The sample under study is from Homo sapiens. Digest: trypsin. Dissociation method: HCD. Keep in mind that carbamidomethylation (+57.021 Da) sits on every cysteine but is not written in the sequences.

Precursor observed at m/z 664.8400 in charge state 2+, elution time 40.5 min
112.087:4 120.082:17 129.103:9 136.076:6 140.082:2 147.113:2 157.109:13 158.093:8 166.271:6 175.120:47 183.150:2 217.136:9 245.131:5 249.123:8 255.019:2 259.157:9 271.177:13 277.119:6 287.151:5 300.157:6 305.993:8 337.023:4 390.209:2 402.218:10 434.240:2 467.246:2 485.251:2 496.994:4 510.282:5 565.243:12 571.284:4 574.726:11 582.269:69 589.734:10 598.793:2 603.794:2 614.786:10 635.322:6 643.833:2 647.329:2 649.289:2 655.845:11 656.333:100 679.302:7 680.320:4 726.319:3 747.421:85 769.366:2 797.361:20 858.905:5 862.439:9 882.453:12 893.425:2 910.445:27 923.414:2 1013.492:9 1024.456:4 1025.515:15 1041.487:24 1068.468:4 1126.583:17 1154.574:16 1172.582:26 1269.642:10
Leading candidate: RFYDSGAIMLR
Estimated confidence: 90%
Next best: none
Mass error: -3.9 ppm
Backbone bonds with an ion: 9 of 10
Protein match: RUN domain-containing protein 3A (RUNDC3A, Q59EK9)
Location: 154-164
Protein's organism: Homo sapiens
Neutral mass: 1327.665 Da
Residues the ladder does not order: S5-G6
Interpreted peaks:
- Imm-R-NH3, 112.087
- Imm-F, 120.082
- Imm-Y, 136.076
- y1-H2O, 157.109
- y1-NH3, 158.093
- y1, 175.120
- int(IM-CO), 217.136
- int(IM), 245.131
- y2-NH3, 271.177
- b2-NH3, 287.151
- y3-NH3, 402.218
- b3, 467.246
- b4-NH3, 565.243
- b4, 582.269
- p-H2O++, 655.845
- p-NH3++, 656.333
- b6, 726.319
- y7, 747.421
- a7, 769.366
- b7, 797.361
- a8, 882.453
- b8-NH3, 893.425
- b8, 910.445
- a9, 1013.492
- b9-NH3, 1024.456
- y9, 1025.515
- b9, 1041.487
- a10, 1126.583
- b10, 1154.574
- y10, 1172.582